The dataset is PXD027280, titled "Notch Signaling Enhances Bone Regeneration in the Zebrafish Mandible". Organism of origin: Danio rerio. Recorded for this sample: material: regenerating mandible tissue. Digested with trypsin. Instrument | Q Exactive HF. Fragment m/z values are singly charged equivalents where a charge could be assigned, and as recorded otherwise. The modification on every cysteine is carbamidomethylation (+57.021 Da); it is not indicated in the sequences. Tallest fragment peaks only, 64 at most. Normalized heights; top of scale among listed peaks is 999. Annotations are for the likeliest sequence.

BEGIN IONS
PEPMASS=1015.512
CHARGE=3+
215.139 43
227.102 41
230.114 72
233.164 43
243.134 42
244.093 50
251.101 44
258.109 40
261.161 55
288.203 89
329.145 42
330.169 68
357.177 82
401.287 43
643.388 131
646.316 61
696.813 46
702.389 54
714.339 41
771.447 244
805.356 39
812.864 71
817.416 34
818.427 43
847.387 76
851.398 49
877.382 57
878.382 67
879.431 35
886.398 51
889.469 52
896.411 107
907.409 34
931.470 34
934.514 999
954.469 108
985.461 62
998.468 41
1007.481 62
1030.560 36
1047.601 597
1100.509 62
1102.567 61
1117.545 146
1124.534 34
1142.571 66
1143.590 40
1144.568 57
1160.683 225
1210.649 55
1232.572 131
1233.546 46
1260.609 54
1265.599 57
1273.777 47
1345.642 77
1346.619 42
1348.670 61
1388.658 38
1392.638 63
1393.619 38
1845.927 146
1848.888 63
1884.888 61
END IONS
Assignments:
288.203 y2+
401.287 y3+
643.388 y5+
771.447 y6+
934.514 y7+
1047.601 y8+
1160.683 y9+
1273.777 y10+
230.114 b2+
1100.509 b10+
1392.638 b12+
696.813 b12++
886.398 b15++
1030.560 y8-NH3+
818.427 y13-NH3++
812.864 b14-H2O++
877.382 b15-H2O++
215.139 EL-CO internal
243.134 EL internal
251.101 YS internal
330.169 SEL internal
Peptide candidates:
#1 TQQTSPDKVDYEYSELLLYQNQLLR (90%)
Modifications: none
Calculated mass: 3043.5138 Da
Bond coverage: 11 of 24
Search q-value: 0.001
Source protein: N-alpha-acetyltransferase 15, NatA auxiliary subunit a (naa15a, F1QE25)
Organism: Danio rerio
Measured neutral mass: 3043.514 Da